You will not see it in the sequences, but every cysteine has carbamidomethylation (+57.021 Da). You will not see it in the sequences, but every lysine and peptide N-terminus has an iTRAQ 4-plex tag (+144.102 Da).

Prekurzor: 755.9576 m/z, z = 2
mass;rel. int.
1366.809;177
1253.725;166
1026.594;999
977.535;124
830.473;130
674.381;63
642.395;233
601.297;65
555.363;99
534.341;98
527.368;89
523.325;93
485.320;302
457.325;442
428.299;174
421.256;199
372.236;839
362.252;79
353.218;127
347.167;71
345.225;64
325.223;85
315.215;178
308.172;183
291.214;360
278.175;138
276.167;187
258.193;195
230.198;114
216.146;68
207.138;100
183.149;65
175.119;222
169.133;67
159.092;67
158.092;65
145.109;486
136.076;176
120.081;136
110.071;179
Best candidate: LGGIPVGVVAVETR (99%)
Modified residues: only the fixed ones; Calculated monoisotopic mass: 1509.9001 Da; Explained intensity: 60%; Bond coverage: 8 of 13; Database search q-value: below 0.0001; Source protein: Acetyl-CoA carboxylase 1 (Acaca, Q5SWU9); Protein positions: 1977-1990
Peak annotations:
m/z 145.109: whole tag
m/z 158.092: y1-NH3
m/z 175.119: y1
m/z 230.198: a1
m/z 258.193: b1
m/z 276.167: y2
m/z 315.215: b2
m/z 353.218: PVGV internal
m/z 372.236: b3
m/z 457.325: a4
m/z 485.320: b4
m/z 523.325: PVGVVA internal
m/z 674.381: y6
m/z 830.473: y8
m/z 1026.594: y10
m/z 1253.725: y13

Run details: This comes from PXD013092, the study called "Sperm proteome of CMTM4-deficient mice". The sample was prepared from Mus musculus. Recorded for this sample: material: sperm; itraq mix: Cmtm4 knockout and wild type. The proteins had been digested by trypsin. The instrument was Q Exactive.